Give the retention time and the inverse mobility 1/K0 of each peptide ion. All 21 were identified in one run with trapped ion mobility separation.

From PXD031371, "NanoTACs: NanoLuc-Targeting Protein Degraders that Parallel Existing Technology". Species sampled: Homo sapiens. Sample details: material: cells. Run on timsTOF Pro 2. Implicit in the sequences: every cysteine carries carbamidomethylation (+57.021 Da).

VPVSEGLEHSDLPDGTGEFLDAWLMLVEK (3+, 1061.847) RT 116.6 min; 1/K0 = 1.067
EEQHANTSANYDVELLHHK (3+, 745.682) RT 46.9 min; 1/K0 = 0.938
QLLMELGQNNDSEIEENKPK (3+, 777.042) RT 72.2 min; 1/K0 = 0.940
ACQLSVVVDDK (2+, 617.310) RT 55.4 min; 1/K0 = 0.897
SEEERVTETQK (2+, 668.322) RT 11.8 min; 1/K0 = 0.936
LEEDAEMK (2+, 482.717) RT 35.4 min; 1/K0 = 0.789
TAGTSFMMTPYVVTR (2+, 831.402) RT 88.0 min; 1/K0 = 1.033
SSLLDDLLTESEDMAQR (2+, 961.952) RT 110.9 min; 1/K0 = 1.115
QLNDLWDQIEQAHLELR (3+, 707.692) RT 102.7 min; 1/K0 = 0.926
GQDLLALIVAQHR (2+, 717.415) RT 91.1 min; 1/K0 = 1.022
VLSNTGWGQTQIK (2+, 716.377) RT 60.3 min; 1/K0 = 0.967
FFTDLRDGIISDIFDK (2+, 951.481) RT 107.7 min; 1/K0 = 1.144
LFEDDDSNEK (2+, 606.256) RT 41.0 min; 1/K0 = 0.885
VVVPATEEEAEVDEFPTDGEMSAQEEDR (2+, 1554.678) RT 89.6 min; 1/K0 = 1.353
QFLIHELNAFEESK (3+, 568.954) RT 87.6 min; 1/K0 = 0.792
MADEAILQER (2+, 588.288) RT 56.4 min; 1/K0 = 0.863
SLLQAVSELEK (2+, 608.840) RT 89.9 min; 1/K0 = 0.906
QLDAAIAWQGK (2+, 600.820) RT 67.5 min; 1/K0 = 0.875
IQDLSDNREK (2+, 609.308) RT 13.4 min; 1/K0 = 0.891
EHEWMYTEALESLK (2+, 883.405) RT 91.0 min; 1/K0 = 1.097
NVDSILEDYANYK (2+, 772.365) RT 90.4 min; 1/K0 = 1.009